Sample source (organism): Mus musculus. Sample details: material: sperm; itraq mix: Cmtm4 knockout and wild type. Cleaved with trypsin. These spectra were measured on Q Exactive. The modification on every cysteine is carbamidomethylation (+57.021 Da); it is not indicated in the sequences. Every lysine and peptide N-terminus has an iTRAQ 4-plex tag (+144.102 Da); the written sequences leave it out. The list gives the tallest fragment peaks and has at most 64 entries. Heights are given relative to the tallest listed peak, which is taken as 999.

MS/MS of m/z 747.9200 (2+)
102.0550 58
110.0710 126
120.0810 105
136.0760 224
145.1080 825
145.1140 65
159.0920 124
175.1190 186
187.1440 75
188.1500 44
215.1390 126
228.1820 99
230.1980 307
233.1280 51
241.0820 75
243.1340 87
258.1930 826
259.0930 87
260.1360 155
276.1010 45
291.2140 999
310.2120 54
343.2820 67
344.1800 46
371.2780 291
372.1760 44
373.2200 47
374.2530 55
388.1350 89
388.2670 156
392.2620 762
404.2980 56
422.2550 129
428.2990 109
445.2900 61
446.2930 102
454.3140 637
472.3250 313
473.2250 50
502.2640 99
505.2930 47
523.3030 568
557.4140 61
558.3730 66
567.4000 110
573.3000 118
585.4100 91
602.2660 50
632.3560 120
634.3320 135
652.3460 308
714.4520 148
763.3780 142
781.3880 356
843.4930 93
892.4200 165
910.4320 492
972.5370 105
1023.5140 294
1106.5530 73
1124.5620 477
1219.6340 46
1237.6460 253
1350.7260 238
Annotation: 102.0550 -> immonium E | 145.1080 -> tag ion | 187.1440 -> int IT-28 | 215.1390 -> int IT | 230.1980 -> a1 | 241.0820 -> int EE-18 | 243.1340 -> int LE | 258.1930 -> b1 | 259.0930 -> int EE | 291.2140 -> y1 | 343.2820 -> a2 | 344.1800 -> int TLE | 371.2780 -> b2 | 372.1760 -> int LEE | 374.2530 -> y2-18 | 388.1350 -> int EEE | 392.2620 -> y2 | 454.3140 -> b3-18 | 472.3250 -> b3 | 473.2250 -> int TLEE | 505.2930 -> y3-18 | 523.3030 -> y3 | 557.4140 -> a4 | 567.4000 -> b4-18 | 585.4100 -> b4 | 634.3320 -> y4-18 | 652.3460 -> y4 | 714.4520 -> b5 | 763.3780 -> y5-18 | 781.3880 -> y5 | 843.4930 -> b6 | 892.4200 -> y6-18 | 910.4320 -> y6 | 972.5370 -> b7 | 1023.5140 -> y7 | 1106.5530 -> y8-18 | 1124.5620 -> y8 | 1219.6340 -> y9-18 | 1237.6460 -> y9
Rank 1: LITLEEEMTK, probability 99%
Modifications: only the fixed ones
Formula: C60[13C]6H115N13[15N]2O21S
Calculated mass: 1493.8255 Da
Precursor mass error: -0.0 ppm
Protein: Protein disulfide-isomerase (P4hb, P09103)
Taxon: Mus musculus
Order not shown by the fragments: none